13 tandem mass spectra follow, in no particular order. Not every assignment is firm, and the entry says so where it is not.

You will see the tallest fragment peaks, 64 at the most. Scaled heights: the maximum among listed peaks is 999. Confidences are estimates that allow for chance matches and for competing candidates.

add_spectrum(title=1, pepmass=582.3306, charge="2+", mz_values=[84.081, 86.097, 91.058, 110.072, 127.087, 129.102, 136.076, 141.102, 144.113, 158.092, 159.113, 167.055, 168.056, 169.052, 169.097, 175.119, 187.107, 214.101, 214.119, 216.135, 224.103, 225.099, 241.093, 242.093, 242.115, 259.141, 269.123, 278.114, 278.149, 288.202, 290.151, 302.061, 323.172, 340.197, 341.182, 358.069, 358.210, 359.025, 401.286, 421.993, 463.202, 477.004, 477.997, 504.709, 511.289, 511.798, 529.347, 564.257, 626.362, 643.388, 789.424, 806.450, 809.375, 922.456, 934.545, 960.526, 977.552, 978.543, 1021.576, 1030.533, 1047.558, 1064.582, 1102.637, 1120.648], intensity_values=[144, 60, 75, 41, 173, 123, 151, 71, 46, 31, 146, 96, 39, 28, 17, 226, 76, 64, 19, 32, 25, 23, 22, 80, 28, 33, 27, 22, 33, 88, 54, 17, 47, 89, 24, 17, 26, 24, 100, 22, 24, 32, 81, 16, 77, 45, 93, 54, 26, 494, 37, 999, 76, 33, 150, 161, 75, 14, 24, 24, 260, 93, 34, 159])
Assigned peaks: immonium L/I 86.097, immonium Y 136.076, y1-NH3 158.092, a2 159.113, b2-H2O 169.097, y1 175.119, b2 187.107, SK[+43.0058] internal 259.141, YN internal 278.114, y2 288.202, b3-H2O 340.197, b3-NH3 341.182, b3 358.210, y3 401.286, y4 529.347, y5-NH3 626.362, y5 643.388, y6-NH3 789.424, y6 806.450, y7-NH3 960.526, y7 977.552, y8-NH3 1047.558, y8 1064.582
Possible sequences:
1. VSK[+43.0058]YNQLLR (0.90)
Modified residues: carbamylation on K3 | Elemental formula: C51H86N16O15 | Calculated monoisotopic mass: 1162.6459 Da | Source protein: Enolase (eno, Q9HXZ5) | Organism: Pseudomonas aeruginosa | Order not fixed by the main ion series: none

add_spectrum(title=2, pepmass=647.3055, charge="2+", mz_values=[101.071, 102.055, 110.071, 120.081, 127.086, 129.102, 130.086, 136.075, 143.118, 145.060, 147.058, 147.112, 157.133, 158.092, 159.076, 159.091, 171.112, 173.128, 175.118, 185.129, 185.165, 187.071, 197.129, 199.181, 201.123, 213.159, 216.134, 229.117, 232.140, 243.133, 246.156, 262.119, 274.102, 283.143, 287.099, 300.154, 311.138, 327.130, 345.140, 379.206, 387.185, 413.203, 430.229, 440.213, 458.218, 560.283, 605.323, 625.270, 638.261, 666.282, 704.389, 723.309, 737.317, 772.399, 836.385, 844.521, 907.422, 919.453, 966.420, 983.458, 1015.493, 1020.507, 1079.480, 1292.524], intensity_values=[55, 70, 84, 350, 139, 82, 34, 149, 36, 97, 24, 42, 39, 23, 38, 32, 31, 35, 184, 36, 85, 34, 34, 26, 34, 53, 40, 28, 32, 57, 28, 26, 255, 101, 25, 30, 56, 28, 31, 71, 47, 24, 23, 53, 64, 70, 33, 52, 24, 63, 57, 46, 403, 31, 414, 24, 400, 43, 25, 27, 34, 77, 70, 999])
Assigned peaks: immonium E 102.055, immonium F 120.081, AV-CO internal 143.118, b2 145.060, LA-CO internal 157.133, y1-NH3 158.092, GE-CO internal 159.076, AV internal 171.112, y1 175.118, LA internal 185.129, GE internal 187.071, y2 232.140, EL internal 243.133, b3 274.102, GEL internal 300.154, y3 379.206, b4 387.185, a5 430.229, b5-H2O 440.213, b5 458.218, y5 666.282, y6 737.317, y7 836.385, y8 907.422, y9 1020.507
Possible sequences:
1. SGELAVADD[+57.0215]FGR (0.40)
2. SGELAVAD[+57.0215]DFGR (0.35)

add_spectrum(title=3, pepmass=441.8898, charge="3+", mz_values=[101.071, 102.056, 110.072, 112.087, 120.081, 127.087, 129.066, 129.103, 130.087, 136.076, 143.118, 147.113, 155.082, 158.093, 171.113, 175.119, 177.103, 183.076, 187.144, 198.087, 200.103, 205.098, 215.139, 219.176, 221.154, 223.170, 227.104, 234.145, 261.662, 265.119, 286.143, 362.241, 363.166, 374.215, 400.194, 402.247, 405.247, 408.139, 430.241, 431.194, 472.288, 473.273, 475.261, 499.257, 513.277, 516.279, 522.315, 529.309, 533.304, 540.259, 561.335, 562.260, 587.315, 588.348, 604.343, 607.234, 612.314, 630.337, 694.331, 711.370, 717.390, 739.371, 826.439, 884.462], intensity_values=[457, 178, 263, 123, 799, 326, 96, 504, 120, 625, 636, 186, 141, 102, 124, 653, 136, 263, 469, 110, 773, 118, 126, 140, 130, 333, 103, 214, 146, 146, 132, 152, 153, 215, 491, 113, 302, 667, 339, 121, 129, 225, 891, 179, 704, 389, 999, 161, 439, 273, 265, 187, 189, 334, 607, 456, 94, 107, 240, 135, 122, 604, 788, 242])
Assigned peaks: immonium Q 101.071, immonium E 102.056, y1-H2O 129.103, y1-NH3 130.087, immonium Y 136.076, y1 147.113, b2-NH3 183.076, b2 200.103, y2 234.145, b3 363.166, y3 405.247, YED internal 408.139, y4-NH3 516.279, y4 533.304, y5-NH3 587.315, y5 604.343, b5 607.234
Possible sequences:
1. AQYEDIAQK[+43.0058]SK (0.90)
Modified residues: carbamylation on K9 | Elemental formula: C56H90N16O21 | Calculated monoisotopic mass: 1322.6466 Da | Source protein: Keratin, type II cytoskeletal 1 (KRT1, P04264) | Organism: Homo sapiens | Order not fixed by the main ion series: A1-Q2, E4-D5

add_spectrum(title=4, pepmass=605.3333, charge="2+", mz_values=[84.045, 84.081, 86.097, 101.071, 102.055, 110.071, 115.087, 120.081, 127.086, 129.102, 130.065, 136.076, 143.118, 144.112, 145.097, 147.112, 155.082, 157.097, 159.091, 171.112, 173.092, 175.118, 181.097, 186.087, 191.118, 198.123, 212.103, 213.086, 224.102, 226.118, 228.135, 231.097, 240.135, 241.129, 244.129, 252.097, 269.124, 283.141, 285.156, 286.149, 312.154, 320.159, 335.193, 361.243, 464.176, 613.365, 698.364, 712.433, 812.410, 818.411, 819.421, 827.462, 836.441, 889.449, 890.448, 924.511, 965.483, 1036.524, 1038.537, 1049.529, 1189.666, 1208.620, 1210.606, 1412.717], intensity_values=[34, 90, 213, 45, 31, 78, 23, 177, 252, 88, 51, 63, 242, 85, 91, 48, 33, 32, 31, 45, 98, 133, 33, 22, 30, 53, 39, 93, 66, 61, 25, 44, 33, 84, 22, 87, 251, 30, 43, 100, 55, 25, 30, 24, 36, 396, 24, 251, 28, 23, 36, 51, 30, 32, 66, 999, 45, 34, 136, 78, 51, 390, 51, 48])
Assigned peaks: immonium E-H2O 84.045, immonium L/I 86.097, immonium E 102.055, a1 144.112, y1 175.118, NP internal 212.103, PD internal 213.086, b2-NH3 269.124, b2 286.149, PDV internal 312.154, y5 613.365, y6 712.433, y7 827.462, y8 924.511
Possible sequences:
1. K[+43.0058]NPDVPELVR (0.90)
Modified residues: carbamylation on K1 | Elemental formula: C52H88N16O17 | Calculated monoisotopic mass: 1208.6513 Da | Source protein: Argininosuccinate lyase (argH, P50987) | Organism: Pseudomonas aeruginosa | Order not fixed by the main ion series: K1-N2, P6-V9

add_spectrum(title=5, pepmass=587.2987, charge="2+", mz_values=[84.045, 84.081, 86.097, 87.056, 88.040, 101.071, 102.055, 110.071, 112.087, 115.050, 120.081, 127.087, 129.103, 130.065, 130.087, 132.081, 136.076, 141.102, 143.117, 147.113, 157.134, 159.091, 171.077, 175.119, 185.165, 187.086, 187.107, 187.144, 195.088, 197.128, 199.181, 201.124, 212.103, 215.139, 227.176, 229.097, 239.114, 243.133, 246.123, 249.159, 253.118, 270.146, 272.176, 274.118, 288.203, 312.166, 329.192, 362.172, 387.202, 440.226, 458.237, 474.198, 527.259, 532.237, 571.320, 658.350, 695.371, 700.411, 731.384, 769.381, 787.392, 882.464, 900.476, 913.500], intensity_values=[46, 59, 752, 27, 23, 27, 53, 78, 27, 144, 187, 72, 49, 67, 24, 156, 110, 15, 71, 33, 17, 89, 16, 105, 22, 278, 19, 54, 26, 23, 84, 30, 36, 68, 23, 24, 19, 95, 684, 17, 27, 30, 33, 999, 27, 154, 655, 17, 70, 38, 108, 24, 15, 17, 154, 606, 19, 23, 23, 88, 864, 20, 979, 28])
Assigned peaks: nothing assigned
Possible sequences: no peptide assigned

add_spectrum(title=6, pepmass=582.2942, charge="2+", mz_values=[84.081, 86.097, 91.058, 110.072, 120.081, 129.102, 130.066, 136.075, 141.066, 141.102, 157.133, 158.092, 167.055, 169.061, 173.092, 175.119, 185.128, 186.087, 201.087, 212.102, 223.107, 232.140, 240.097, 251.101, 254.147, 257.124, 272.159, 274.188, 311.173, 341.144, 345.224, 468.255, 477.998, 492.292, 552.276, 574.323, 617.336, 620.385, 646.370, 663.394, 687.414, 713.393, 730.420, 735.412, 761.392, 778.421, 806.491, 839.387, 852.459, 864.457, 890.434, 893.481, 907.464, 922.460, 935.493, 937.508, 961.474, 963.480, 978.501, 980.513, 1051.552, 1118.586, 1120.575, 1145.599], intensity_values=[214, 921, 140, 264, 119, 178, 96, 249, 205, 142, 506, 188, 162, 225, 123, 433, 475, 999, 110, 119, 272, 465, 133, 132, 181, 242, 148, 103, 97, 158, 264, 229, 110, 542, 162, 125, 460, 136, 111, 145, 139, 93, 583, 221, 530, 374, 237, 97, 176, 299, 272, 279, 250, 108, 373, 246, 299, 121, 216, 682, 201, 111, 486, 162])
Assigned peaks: immonium L/I 86.097, immonium F 120.081, a2 158.092, b2-NH3 169.061, AE-CO internal 173.092, y1 175.119, b2 186.087, AE internal 201.087, y2 232.140, b3-NH3 240.097, b3 257.124, y3 345.224, y4 492.292, y5-NH3 646.370, y5 663.394, y6-NH3 761.392, y6 778.421, y7-NH3 890.434, y7 907.464, y8-NH3 961.474, y8 978.501
Possible sequences:
1. ANAEDK[+43.0058]FLGR (0.90)
Modified residues: carbamylation on K6 | Elemental formula: C49H78N16O17 | Calculated monoisotopic mass: 1162.5731 Da | Source protein: GMP synthase [glutamine-hydrolyzing] (guaA, Q9HXM6) | Organism: Pseudomonas aeruginosa | Order not fixed by the main ion series: A1-N2

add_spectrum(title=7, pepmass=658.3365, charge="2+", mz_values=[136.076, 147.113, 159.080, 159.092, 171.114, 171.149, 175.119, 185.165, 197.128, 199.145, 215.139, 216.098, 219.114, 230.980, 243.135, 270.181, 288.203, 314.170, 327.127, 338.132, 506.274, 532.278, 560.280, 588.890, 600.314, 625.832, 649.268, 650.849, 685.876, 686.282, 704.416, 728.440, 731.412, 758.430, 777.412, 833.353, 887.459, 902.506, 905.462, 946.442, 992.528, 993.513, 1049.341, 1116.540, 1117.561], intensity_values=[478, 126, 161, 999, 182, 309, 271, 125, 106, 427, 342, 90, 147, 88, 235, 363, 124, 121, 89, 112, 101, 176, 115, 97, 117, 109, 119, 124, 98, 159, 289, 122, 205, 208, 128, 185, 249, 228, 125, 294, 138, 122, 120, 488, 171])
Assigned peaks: immonium Y 136.076, y1 147.113, a2 171.149, b2 199.145, b3 270.181, y5 686.282, y6 833.353, y7 946.442, y9 1116.540
Possible sequences:
1. VVAVLFSC[+57.0215]YEK with an M+1 precursor (0.90)
Modified residues: carbamidomethylation on C8 | Elemental formula: C61H95N13O17S | Calculated monoisotopic mass: 1313.6690 Da | Order not fixed by the main ion series: S7-E10

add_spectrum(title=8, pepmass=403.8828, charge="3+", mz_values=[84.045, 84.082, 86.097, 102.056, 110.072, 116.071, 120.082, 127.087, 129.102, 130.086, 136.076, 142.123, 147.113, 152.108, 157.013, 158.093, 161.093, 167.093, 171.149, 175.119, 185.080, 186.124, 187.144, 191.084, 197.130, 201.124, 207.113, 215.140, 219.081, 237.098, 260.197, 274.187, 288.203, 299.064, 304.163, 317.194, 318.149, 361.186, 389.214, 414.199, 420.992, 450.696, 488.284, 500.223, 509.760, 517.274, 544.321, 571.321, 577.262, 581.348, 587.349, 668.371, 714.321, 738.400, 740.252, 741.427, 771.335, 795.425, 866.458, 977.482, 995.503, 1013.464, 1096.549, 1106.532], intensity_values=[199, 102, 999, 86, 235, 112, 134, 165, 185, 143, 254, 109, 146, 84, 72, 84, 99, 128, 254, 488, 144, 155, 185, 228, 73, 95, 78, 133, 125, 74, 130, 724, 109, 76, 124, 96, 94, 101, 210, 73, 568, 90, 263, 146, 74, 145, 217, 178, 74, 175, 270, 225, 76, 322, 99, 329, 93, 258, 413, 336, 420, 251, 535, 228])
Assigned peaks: immonium E-H2O 84.045, immonium L/I 86.097, immonium E 102.056, immonium H 110.072, y1-NH3 158.093, y1 175.119, a2 187.144, b2-H2O 197.130, b2 215.140, y3 317.194, y5 544.321, y6 738.400, y7 795.425, y8 866.458, y9 995.503, y10 1096.549
Possible sequences:
1. LTEAGH[+57.0215]NLAAR (0.90)
Modified residues: carbamidomethylation on H6 | Elemental formula: C50H84N18O17 | Calculated monoisotopic mass: 1208.6262 Da | Order not fixed by the main ion series: N7-L8

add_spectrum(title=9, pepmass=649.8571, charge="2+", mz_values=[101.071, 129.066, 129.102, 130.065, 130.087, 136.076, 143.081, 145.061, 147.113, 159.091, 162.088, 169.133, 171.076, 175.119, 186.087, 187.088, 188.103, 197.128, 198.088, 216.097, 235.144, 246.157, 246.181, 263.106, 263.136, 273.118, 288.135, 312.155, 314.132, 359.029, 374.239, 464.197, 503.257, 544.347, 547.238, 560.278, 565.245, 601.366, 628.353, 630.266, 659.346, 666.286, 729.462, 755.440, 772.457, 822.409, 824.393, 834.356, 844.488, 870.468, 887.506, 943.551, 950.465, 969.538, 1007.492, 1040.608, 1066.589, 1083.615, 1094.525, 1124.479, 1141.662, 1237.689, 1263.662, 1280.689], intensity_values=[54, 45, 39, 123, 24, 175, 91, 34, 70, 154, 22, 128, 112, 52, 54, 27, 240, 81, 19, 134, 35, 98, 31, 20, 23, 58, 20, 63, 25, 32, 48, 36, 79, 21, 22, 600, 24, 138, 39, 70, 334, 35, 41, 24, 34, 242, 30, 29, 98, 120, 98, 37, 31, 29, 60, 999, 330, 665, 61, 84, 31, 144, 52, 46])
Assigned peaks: nothing assigned
Possible sequences: no peptide assigned

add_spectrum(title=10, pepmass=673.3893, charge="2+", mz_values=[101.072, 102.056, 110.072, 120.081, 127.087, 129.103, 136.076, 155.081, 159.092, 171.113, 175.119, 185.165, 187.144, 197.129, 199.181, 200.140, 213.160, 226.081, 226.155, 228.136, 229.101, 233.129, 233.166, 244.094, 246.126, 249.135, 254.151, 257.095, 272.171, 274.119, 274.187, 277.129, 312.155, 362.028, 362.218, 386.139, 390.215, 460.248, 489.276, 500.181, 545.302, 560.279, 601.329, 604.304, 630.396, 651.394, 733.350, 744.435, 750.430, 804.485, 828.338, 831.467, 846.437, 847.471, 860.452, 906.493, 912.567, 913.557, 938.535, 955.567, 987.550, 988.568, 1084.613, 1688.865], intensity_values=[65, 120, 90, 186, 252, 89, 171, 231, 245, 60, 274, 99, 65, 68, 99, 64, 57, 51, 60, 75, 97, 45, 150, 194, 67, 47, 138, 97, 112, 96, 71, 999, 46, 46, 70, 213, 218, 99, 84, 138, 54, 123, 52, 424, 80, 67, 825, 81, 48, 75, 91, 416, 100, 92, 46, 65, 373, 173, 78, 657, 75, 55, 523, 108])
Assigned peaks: immonium F 120.081, y1 175.119, a2 233.166, y5 489.276, b6 601.329, y8 744.435, y9 831.467, y11 987.550, y12 1084.613
Possible sequences:
1. IFPGVSAALATAAR with an M+1 precursor (0.75)

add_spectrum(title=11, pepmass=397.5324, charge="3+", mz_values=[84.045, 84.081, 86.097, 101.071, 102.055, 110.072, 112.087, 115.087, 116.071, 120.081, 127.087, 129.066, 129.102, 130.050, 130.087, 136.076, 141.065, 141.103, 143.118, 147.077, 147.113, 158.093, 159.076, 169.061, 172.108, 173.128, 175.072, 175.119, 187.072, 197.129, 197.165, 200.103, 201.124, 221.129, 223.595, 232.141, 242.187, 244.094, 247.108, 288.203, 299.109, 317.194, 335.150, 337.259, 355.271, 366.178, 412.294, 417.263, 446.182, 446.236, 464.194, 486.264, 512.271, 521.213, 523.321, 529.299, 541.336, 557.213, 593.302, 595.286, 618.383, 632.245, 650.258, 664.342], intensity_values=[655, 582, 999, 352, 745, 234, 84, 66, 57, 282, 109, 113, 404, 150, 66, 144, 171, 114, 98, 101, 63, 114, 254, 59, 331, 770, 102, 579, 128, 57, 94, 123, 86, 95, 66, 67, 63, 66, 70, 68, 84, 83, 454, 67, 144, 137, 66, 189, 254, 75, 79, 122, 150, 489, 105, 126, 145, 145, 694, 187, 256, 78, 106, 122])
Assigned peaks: immonium E-H2O 84.045, immonium K-NH3 84.081, immonium L/I 86.097, immonium E 102.055, immonium R-NH3 112.087, y1-NH3 158.093, y1 175.119, y3-H2O 2+ 223.595, b2 242.187, y2 335.150, b3-H2O 337.259, b3 355.271, y3-H2O 446.182, y3 464.194, b4-H2O 523.321, b4 541.336, y5-H2O 632.245, y5 650.258
Possible sequences:
1. KLLE[+57.0215]GEEC[+57.0215]R (0.30)
2. KLLEGE[+57.0215]EC[+57.0215]R (0.30)
3. KLLEGEE[+57.0215]C[+57.0215]R (0.10)

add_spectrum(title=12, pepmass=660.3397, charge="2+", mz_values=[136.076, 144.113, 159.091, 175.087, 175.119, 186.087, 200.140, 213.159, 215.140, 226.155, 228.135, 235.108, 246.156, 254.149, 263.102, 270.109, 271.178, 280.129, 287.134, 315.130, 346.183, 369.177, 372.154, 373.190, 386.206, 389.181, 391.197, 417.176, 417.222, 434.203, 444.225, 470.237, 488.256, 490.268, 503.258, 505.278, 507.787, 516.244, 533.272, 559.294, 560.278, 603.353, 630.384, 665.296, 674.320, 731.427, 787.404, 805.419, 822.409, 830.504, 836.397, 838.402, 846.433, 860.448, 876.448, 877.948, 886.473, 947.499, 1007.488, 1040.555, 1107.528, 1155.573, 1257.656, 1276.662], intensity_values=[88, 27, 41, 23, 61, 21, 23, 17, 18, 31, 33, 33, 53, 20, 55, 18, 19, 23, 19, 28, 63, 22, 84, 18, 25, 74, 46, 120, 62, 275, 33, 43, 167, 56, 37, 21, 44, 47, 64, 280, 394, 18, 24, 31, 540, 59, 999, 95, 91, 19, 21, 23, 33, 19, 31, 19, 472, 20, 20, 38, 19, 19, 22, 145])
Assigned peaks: y1 175.119, VL internal 213.159, a2 235.108, b2 263.102, K[+43.0058]V internal 271.178, DK[+43.0058] internal 287.134, y3 346.183, b3-NH3 417.176, y4 417.222, b3 434.203, y5 488.256, a4 505.278, b4-NH3 516.244, b4 533.272, y6 559.294, y7 674.320, y8 787.404, y9 886.473, y10-NH3 1040.555, y11-NH3 1155.573
Possible sequences:
1. FDK[+43.0058]VLDAAAGNR (0.90)
Modified residues: carbamylation on K3 | Elemental formula: C56H90N18O19 | Calculated monoisotopic mass: 1318.6630 Da | Order not fixed by the main ion series: F1-D2, G10-N11

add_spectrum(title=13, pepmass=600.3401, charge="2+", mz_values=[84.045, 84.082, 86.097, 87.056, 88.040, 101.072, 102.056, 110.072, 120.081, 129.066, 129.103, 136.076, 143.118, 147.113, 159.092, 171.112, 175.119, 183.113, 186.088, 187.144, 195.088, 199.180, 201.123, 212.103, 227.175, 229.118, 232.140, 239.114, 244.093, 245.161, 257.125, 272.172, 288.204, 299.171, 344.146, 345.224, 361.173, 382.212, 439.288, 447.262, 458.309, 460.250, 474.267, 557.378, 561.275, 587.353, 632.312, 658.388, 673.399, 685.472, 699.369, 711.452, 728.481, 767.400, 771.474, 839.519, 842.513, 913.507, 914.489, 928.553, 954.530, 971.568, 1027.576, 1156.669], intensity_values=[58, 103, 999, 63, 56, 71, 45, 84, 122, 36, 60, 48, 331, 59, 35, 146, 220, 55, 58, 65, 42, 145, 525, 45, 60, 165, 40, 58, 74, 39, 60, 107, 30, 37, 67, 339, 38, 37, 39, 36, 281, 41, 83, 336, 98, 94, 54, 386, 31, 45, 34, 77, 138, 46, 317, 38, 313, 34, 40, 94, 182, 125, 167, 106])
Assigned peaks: immonium Q-NH3 84.045, immonium L/I 86.097, a1 88.040, immonium Q 101.072, LG-CO internal 143.118, LG internal 171.112, y1 175.119, a2 201.123, b2 229.118, DQ internal 244.093, y2 288.204, b3 344.146, y3 345.224, y4 458.309, y5 557.378, y6-NH3 711.452, y6 728.481, y7-NH3 839.519, y8-NH3 954.530, y8 971.568
Possible sequences:
1. DLDQK[+43.0058]VLGIR (0.90)
Modified residues: carbamylation on K5 | Elemental formula: C51H90N16O17 | Calculated monoisotopic mass: 1198.6670 Da | Source protein: Enoyl-[acyl-carrier-protein] reductase [NADH] (fabV, Q9HZP8) | Organism: Pseudomonas aeruginosa | Order not fixed by the main ion series: D1-L2

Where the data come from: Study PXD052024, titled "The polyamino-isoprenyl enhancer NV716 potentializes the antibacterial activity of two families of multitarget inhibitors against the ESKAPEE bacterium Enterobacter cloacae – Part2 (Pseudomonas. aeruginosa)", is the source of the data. The origin of the sample is Pseudomonas aeruginosa BWHPSA046. Proteins were digested with trypsin. Data acquired on Q Exactive Plus. The software merged each recognised isotope cluster into one peak at charge 1.